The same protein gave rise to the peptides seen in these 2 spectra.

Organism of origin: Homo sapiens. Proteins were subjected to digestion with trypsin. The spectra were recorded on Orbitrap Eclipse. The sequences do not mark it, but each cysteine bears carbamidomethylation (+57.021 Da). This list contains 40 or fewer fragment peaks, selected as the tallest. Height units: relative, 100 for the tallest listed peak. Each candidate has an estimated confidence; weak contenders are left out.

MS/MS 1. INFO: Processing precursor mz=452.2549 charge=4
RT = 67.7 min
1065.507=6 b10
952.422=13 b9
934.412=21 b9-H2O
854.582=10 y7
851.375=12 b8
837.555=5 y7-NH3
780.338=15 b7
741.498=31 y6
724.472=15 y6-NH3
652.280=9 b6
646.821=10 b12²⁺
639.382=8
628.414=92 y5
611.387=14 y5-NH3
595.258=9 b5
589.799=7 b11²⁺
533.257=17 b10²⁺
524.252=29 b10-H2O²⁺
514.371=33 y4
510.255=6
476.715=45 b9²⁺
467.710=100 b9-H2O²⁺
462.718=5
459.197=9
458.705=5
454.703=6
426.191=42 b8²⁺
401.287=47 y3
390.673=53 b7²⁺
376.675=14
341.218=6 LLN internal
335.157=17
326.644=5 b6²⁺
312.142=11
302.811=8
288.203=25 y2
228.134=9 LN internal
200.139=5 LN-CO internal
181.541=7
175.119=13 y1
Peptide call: RHDADGQATLLNLLLR (99%)

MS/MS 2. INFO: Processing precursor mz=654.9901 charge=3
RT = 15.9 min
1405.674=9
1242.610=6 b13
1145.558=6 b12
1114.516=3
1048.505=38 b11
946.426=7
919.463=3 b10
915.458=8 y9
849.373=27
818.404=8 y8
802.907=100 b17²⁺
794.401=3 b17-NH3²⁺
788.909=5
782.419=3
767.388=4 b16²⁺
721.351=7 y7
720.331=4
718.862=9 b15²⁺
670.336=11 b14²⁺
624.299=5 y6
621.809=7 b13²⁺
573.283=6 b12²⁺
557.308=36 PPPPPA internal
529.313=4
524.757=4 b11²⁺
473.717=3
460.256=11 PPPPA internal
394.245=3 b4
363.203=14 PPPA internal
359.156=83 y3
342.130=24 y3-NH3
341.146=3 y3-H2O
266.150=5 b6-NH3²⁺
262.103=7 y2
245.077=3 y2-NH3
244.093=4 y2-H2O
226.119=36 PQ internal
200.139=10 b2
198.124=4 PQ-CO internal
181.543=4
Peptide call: AKPPPGGGEQEPPPPPAPQD (99%)

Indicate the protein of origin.
26S proteasome non-ATPase regulatory subunit 3 (PSMD3, O43242).

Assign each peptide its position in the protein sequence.
AKPPPGGGEQEPPPPPAPQD (15-34), RHDADGQATLLNLLLR (241-256).

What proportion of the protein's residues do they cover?
36 of the 534 residues, or 7%.